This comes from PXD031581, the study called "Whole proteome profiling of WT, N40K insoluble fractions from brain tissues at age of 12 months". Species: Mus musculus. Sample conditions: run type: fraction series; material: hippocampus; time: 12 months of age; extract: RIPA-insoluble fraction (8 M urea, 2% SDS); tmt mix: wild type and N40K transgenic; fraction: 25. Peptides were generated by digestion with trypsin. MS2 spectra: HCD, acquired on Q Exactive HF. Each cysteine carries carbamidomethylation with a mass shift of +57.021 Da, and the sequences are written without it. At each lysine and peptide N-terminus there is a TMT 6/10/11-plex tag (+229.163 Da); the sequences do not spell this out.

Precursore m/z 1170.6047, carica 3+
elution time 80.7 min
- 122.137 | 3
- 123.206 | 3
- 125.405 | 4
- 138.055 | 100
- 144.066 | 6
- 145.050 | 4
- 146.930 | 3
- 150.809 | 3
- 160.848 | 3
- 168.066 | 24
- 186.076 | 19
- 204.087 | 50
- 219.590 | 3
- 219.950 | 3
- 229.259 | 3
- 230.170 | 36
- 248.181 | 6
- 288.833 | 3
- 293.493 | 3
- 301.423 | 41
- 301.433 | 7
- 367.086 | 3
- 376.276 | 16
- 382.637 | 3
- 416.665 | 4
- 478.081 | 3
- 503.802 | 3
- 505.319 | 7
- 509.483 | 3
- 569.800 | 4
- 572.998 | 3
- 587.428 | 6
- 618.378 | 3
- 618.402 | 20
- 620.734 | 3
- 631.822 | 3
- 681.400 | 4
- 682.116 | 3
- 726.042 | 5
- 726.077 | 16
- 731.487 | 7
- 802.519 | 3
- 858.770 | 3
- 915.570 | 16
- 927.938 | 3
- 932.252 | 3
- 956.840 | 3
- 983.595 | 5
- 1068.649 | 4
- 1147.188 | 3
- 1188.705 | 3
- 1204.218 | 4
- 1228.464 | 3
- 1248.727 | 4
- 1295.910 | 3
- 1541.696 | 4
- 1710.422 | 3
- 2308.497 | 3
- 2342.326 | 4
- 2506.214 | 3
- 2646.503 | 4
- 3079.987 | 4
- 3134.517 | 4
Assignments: HexNAc fragment oxonium (138.055) | HexNAc fragment oxonium (144.066) | HexNAc-2H2O oxonium (168.066) | HexNAc-H2O oxonium (186.076) | HexNAc oxonium (204.087) | whole tag (230.170) | y1 (376.276) | y2 (505.319) | b1 (587.428) | y3 (618.402) | b8-NH3++ (681.400) | y4 (731.487) | b3 (802.519) | y6 (915.570) | Y0++ (1147.188) | Y1++ (1248.727)
Peptide: KTN[Glycan:HexNAc2Hex5]LTTFNPSILEK
Reliability: probable, 90%
PTMs: an N-glycan of composition HexNAc2Hex5 on N3; Formula: C142[13C]12H256N23[15N]3O64; Protein match: Alpha-N-acetylneuraminate alpha-2,8-sialyltransferase ST8SIA3 (St8sia3, Q64689); Location: 204-217; Organism: Mus musculus; Neutral mass: 3508.792 Da